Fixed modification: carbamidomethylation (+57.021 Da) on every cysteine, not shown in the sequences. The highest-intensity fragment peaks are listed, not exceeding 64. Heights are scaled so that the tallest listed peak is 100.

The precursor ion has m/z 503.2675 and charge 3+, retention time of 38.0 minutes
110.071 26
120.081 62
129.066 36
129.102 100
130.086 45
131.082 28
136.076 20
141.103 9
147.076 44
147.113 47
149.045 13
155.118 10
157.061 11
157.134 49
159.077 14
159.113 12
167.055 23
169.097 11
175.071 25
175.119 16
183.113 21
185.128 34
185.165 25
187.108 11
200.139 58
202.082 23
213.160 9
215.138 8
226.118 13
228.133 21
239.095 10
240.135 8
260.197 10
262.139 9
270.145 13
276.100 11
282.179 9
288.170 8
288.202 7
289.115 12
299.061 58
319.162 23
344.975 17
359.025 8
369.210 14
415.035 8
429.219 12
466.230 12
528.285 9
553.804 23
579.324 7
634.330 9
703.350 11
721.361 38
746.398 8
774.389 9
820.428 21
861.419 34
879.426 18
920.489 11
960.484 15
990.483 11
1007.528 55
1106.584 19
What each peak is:
- 147.113: y1 +K
- 262.139: y2 +D
- 319.162: y3 +G
- 466.230: y4 +F
- 920.489: y8
- 1007.528: y9 +S
- 553.804: y10++ +V
- 175.071: b2 +SS
- 289.115: b3 +N
- 129.102: y1-H2O
- 130.086: y1-NH3
- 157.061: b2-H2O
- 147.076: a2
- 429.219: SANR internal
- 120.081: immonium F
Best hit: SSNLVSANRLFGDK
Estimated confidence: high, 99%
Theoretical neutral mass: 1506.7791 Da; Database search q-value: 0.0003; Neutral mass: 1506.781 Da; Order not shown by the fragments: A7-L10

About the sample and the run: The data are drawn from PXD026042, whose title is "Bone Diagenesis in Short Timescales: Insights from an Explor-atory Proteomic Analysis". Species: Rattus rattus. The sample: material: limb bone; extract: acid-insoluble guanidine hydrochloride extract. The protein sample was treated with trypsin for digestion. Mass spectrometer: Q Exactive HF.